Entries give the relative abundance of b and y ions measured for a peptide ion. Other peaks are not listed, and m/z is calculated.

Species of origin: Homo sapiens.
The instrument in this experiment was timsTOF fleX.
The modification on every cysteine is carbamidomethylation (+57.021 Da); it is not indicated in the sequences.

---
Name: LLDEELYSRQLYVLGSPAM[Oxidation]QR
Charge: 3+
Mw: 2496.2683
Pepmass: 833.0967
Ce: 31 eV
ms2:
  949.501: 35  # y16^2
  963.467: 57  # b8
  974.509: 38  # y9
  1136.057: 12  # y19^2
  1137.572: 100  # y10

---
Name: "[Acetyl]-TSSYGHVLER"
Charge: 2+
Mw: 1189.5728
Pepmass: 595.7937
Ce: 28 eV
ms2:
  516.314: 82  # y4
  653.373: 56  # y5
  675.273: 67  # b6
  710.394: 100  # y6
  873.458: 12  # y7
  960.490: 54  # y8
  1047.522: 39  # y9

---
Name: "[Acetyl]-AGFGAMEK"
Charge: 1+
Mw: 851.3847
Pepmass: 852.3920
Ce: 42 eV
ms2:
  318.145: 69  # b3
  375.166: 7  # b4
  407.196: 57  # y3
  446.203: 100  # b5
  478.233: 42  # y4
  535.254: 53  # y5
  577.244: 56  # b6
  682.323: 45  # y6
  739.344: 52  # y7

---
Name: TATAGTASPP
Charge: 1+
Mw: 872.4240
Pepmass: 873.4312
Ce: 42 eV
ms2:
  402.198: 56  # b5
  472.240: 60  # y5
  529.262: 52  # y6
  574.283: 62  # b7
  661.315: 100  # b8
  701.346: 7  # y8

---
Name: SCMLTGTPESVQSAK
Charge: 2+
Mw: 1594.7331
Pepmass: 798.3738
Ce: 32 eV
ms2:
  305.182: 30  # y3
  379.110: 100  # b3
  433.241: 38  # y4
  492.194: 35  # b4
  593.242: 34  # b5
  619.341: 33  # y6
  650.264: 16  # b6
  748.384: 30  # y7
  751.311: 32  # b7
  845.436: 15  # y8
  946.484: 39  # y9
  1003.505: 13  # y10
  1104.553: 19  # y11
  1163.507: 11  # b11
  1217.637: 12  # y12
  1291.566: 10  # b12
  1378.598: 16  # b13
  1449.635: 20  # b14

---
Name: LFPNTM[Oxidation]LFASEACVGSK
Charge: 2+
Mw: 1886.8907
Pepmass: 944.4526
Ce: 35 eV
ms2:
  390.235: 90  # y4
  621.302: 100  # y6
  720.339: 79  # b6
  750.345: 58  # y7
  833.423: 69  # b7
  837.377: 74  # y8
  908.414: 50  # y9
  1055.483: 56  # y10
  1168.567: 71  # y11
  1267.603: 24  # b11
  1315.602: 12  # y12
  1416.650: 59  # y13
  1654.760: 60  # b15

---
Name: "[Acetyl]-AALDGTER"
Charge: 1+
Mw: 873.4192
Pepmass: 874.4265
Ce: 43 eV
ms2:
  304.162: 33  # y2
  405.209: 74  # y3
  470.225: 53  # b5
  571.272: 35  # b6
  700.315: 100  # b7
  761.379: 60  # y7